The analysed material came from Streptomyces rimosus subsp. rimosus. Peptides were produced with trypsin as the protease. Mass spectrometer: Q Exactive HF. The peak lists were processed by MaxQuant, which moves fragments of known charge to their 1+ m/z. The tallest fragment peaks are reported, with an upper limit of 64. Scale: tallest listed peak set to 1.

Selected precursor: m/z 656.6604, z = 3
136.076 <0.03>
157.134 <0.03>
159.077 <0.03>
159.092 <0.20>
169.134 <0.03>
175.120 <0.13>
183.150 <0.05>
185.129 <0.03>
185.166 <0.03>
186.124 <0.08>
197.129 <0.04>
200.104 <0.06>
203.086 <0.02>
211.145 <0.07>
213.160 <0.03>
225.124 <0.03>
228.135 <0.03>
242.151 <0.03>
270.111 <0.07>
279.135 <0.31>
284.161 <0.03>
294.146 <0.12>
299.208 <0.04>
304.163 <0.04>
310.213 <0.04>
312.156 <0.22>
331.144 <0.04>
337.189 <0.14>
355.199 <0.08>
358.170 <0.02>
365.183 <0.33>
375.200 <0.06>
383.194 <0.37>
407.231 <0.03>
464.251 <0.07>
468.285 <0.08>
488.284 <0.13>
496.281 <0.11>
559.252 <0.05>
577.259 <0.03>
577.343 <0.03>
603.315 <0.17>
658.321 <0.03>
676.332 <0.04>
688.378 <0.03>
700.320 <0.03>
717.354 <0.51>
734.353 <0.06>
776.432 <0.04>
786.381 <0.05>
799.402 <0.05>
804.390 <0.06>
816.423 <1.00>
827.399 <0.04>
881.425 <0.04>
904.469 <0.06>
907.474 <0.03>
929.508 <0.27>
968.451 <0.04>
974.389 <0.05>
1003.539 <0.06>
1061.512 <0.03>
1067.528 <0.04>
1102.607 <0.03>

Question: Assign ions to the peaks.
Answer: 279.135 -> y2, 407.231 -> y3, 464.251 -> y4, 776.432 -> y7, 907.474 -> y8, 577.259 -> b6, 676.332 -> b7, 804.390 -> b8, 1061.512 -> b10, 559.252 -> b6-18, 658.321 -> b7-18, 786.381 -> b8-18, 136.076 -> Imm-Y, 159.092 -> Imm-W

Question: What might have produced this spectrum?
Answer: FGTEAAVQWAMAQLGKPY
Est. probability: 99%
Close rivals: n/a

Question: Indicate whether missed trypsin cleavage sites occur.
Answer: Missed cleavages: none.